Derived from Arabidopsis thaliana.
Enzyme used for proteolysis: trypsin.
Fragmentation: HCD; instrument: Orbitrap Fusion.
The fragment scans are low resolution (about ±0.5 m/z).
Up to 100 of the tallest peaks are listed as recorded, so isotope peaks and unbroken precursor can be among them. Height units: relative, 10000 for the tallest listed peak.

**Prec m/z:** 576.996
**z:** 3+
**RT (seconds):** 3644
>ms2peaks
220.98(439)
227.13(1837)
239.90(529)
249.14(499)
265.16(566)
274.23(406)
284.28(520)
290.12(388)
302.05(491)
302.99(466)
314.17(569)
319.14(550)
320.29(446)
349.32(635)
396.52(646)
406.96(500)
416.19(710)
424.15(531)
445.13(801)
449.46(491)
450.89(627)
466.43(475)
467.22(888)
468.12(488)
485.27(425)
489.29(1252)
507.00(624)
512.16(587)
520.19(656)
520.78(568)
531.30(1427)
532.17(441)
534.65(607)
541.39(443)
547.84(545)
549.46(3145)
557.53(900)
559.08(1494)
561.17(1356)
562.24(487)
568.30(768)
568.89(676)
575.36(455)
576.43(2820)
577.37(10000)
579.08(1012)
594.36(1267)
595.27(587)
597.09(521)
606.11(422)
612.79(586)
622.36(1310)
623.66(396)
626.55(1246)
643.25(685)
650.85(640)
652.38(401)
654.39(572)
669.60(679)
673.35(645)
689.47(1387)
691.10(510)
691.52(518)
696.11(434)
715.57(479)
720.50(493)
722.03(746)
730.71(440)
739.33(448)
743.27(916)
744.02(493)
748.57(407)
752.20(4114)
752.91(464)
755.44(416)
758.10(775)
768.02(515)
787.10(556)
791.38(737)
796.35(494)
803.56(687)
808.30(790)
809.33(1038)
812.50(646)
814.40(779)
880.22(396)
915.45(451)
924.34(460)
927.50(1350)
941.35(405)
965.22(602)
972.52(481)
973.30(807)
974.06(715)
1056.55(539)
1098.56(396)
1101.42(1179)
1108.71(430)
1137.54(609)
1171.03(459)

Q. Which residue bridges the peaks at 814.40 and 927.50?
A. A residue mass of 113.08, that of leucine or isoleucine (L/I), matches the observed gap of 113.10.

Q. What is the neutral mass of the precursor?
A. 1727.966 Da, where the mass equals 3 times (m/z − 1.00728).

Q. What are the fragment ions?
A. 227.13 -> b2 | 314.17 -> b3 | 349.32 -> y3 | 520.78 -> b10++ | 561.17 -> y5 | 562.24 -> y5 isotope | 689.47 -> y6 | 691.10 -> b13++ | 739.33 -> b7-H2O | 743.27 -> y14-H2O++ or y14-NH3++ | 752.20 -> y14++ | 814.40 -> b8 | 915.45 -> y8 | 927.50 -> b9 | 972.52 -> y9

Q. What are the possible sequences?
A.
  LLSGEKEGLLQLVSDK (0.99)

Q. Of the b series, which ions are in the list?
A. b2, b3, b8, b9, b10 and b13.